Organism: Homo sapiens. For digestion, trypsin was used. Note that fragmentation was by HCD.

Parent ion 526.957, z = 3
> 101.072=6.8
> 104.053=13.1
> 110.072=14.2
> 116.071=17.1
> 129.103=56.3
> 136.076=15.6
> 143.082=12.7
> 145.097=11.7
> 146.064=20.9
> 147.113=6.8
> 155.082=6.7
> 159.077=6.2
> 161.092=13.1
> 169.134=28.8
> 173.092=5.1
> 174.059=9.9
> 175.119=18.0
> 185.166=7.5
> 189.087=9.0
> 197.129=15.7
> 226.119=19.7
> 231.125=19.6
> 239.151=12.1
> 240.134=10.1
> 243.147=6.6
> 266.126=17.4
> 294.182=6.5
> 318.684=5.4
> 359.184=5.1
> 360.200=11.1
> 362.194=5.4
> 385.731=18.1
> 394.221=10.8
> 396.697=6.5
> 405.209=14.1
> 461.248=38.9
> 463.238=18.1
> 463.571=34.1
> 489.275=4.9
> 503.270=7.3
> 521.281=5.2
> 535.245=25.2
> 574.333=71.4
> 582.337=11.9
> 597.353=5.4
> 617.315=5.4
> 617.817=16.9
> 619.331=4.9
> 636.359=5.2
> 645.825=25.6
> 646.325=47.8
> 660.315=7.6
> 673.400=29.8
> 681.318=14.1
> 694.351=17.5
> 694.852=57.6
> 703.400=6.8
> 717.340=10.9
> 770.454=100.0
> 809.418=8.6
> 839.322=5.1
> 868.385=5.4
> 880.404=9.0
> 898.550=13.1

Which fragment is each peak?
175.119: y1; 360.200: y3; 461.248: y4; 231.125: y4²⁺; 574.333: y5; 673.400: y6; 770.454: y7; 385.731: y7²⁺; 898.550: y8; 582.337: y10²⁺; 703.400: y12²⁺; 174.059: b1; 681.318: b5; 809.418: b6; 405.209: b6²⁺; 503.270: b8²⁺; 535.245: b4-H2O; 396.697: b6-NH3²⁺; 146.064: a1; 521.281: prec-NH3³⁺; 159.077: TG internal; 169.134: PV-CO internal; 197.129: PV internal; 243.147: NK internal; 266.126: HQ internal; 394.221: KHQ internal; 101.072: immonium Q; 104.053: immonium M; 110.072: immonium H

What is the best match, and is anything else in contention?
[Acetyl]-MNKHQKPVLTGQR (0.99)

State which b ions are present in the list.
b1, b5, b6 and b8.